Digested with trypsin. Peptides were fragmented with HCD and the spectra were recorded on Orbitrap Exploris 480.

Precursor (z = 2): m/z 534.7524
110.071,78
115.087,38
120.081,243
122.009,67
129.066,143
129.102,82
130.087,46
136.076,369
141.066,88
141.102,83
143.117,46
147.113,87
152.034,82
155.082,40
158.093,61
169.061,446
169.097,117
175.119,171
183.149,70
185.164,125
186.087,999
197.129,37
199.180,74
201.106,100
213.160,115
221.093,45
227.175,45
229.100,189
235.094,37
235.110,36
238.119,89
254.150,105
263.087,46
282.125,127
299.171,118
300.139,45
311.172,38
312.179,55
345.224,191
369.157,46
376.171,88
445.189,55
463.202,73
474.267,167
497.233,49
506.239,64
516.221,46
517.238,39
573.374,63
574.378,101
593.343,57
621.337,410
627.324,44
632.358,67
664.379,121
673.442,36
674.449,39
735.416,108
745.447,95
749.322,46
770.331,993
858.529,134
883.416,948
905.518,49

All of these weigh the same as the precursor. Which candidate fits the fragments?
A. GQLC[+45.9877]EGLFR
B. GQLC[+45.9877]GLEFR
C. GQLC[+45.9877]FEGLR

Answer: C
Counting the matched b and y ions gives 8 for A, 8 for B and 10 for C.

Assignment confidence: 99%
Fragment assignments:
immonium F: 120.081
a2: 158.093
b2-NH3: 169.061
y1: 175.119
b2: 186.087
int LC[+45.9877]-CO: 235.094
int LC[+45.9877]: 263.087
b3: 299.171
y5(2+): 311.172
y3: 345.224
y4: 474.267
y8-H2O(2+): 497.233
y8(2+): 506.239
y5: 621.337
y6: 770.331
y7: 883.416